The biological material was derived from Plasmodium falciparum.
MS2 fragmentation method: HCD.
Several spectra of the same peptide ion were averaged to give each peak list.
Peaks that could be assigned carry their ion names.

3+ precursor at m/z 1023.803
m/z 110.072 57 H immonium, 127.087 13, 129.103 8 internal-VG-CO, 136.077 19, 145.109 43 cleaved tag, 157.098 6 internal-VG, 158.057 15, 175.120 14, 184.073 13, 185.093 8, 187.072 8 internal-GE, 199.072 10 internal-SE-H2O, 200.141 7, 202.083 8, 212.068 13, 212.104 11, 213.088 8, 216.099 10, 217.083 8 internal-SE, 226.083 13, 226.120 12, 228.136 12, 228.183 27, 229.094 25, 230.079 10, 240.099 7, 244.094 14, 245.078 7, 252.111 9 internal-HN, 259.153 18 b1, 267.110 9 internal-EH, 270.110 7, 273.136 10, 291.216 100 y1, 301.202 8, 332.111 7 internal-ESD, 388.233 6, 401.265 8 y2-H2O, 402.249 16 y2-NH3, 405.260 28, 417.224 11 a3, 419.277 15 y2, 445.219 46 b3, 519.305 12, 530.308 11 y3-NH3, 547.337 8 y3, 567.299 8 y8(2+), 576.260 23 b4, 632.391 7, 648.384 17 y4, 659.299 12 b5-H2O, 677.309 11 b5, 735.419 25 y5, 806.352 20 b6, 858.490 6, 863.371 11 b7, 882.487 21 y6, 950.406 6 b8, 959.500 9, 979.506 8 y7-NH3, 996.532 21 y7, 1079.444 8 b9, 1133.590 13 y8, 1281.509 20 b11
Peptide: (+144.10)-NGEMTEGSESDVGELQEHNFSTQQK(+144.10) (prob. 0.99)
Mods: an iTRAQ 4-plex tag on the N-terminus and an iTRAQ 4-plex tag on K25 | Chemical formula: C120[13C]6H197N35[15N]2O50S | Monoisotopic mass: 3068.3873 Da | Share of listed intensity explained: 64% | Bonds covered: 17 of 24 | Residues the ladder does not order: G2-E3, S10-D11, V12-E17